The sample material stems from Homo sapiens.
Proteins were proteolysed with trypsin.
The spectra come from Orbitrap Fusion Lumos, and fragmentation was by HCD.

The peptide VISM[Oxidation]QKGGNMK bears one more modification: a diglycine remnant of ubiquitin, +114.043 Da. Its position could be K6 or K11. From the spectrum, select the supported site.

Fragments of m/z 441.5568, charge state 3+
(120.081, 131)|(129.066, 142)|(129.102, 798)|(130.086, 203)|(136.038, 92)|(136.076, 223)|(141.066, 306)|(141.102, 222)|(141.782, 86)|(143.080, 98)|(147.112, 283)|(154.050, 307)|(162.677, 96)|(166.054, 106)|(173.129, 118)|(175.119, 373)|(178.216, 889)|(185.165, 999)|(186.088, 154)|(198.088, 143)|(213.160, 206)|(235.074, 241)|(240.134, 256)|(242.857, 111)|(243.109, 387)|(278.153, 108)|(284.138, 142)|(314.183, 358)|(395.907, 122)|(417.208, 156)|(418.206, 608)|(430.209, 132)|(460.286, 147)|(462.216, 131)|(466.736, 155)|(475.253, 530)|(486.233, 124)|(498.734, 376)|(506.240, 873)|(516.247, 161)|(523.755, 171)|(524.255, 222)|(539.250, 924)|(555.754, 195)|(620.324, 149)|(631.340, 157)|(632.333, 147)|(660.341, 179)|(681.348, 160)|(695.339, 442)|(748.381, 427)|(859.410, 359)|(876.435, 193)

K6 accounts for y1 at 147.112 and y2 at 278.153, which K11 cannot do. The modification sits at K6, so the peptide is VISM[Oxidation]QK[GG]GGNMK.

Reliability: confident
Fragment annotation: y1 at 147.112, y2 at 278.153, y5 at 506.240, y6 at 748.381, y7 at 876.435, y9++ at 555.754, b2 at 213.160, y1-H2O at 129.102, y1-NH3 at 130.086, y7-NH3 at 859.410, y7-NH3++ at 430.209, y9-CH4SO++ at 523.755, a2 at 185.165, y9-CH4SO++ isotope at 524.255
Further peaks fit a co-eluting peptide: GGAGVGSM[Oxidation]TK (2+), giving b3 at 186.088, b4 at 243.109, b7 at 486.233, y5 at 539.250, y7 at 695.339